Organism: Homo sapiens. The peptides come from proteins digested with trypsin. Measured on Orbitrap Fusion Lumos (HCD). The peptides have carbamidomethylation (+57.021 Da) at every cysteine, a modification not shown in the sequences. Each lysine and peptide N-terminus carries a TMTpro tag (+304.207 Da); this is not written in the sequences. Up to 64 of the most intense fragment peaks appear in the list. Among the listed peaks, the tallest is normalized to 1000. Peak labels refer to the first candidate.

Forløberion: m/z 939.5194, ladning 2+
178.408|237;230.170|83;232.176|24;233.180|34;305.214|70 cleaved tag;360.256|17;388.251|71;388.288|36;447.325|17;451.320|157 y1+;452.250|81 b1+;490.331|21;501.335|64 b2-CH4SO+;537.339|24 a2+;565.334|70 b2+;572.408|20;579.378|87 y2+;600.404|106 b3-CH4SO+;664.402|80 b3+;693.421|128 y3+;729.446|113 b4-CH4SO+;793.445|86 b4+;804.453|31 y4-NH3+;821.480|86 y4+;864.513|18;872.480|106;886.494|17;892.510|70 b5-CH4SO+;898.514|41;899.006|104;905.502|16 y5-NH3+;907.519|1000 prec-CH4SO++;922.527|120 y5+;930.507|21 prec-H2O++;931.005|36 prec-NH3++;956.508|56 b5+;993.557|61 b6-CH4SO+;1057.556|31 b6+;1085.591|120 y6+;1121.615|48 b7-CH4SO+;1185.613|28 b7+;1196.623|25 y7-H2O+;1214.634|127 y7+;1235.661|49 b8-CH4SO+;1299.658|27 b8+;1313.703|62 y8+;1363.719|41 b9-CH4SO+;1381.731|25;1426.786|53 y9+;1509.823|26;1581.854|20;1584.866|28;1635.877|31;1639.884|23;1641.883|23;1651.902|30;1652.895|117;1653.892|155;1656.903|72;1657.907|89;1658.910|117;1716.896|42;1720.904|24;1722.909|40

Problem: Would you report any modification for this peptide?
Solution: Yes, the peptide carries oxidation on M1.

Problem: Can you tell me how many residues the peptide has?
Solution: A total of 10 residues.

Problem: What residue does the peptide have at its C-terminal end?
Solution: Lysine [K].

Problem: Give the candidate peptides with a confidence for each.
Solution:
1. M[+15.9949]LVEYTQNQK (prob. 0.99)

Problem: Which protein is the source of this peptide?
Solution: Regulation of nuclear pre-mRNA domain-containing protein 1B (RPRD1B, Q9NQG5), residues 257 to 266.

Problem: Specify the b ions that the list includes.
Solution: b1, b2, b3, b4, b5, b6, b7 and b8.